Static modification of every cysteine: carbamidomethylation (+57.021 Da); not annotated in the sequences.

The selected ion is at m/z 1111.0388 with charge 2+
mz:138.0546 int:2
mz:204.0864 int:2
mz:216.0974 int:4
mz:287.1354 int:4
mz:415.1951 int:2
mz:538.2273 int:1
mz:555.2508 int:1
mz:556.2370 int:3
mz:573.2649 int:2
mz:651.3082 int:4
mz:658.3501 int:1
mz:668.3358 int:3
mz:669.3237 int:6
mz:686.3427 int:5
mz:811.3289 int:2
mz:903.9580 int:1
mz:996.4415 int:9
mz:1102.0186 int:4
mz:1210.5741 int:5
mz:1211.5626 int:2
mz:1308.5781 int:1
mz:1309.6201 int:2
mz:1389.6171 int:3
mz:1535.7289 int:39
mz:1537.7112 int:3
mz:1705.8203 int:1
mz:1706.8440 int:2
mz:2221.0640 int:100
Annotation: 811.3289: y7; 996.4415: y9 +GK; 1210.5741: y11 +TI; 1309.6201: y12 +V; 1535.7289: y14 +PE; 1705.8203: y16 +GL; 903.9580: y17^2 +T; 216.0974: b2 +TN; 287.1354: b3 +A; 415.1951: b4 +Q; 573.2649: b6 +TG; 686.3427: b7 +L; 555.2508: b6-18; 556.2370: b6-17; 668.3358: b7-18; 669.3237: b7-17; 658.3501: a7; 1102.0186: prec-18^2; 2221.0640: prec
Candidates, best first: {"TNAQTGLPEVTIGKCSSNTDK": "99%"}
Modifications: only the fixed ones
Elemental formula: C90H153N27O36S
Calculated mass: 2220.0692 Da
Error: -2.8 ppm
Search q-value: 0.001
Protein match: BPI fold-containing family A member 2 (Bpifa2, P07743)
Taxon: Mus musculus
Precursor neutral mass: 2220.063 Da
Order not fixed by the main ion series: T1-N2, P8-E9, T11-I12, G13-K14, C15-K21

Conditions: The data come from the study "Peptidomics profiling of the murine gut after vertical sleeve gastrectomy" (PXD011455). The sample originates from Mus musculus. The sample: extract: 80% acetonitrile supernatant, HLB solid phase extraction, reduced and alkylated peptides. Was there a digestion step? No, the peptides were measured without protease treatment. Run on Q Exactive.